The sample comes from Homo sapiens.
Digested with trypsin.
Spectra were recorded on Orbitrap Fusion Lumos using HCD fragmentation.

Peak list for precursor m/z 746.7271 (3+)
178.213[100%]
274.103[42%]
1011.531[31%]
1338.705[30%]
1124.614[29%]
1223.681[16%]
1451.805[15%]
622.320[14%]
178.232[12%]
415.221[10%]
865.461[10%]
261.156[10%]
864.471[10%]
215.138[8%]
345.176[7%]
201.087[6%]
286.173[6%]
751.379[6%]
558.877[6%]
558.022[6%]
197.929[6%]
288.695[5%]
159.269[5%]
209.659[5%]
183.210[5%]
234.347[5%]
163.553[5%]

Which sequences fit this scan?
SGEVTLAEIDVIFK[GG]DFVNK 99%

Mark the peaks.
201.087 internal AE | 215.138 internal TL | 261.156 y2 | 274.103 b3 | 415.221 internal TLAE | 622.320 y5 | 864.471 y6 | 1011.531 y7 | 1124.614 y8 | 1223.681 y9 | 1338.705 y10 | 1451.805 y11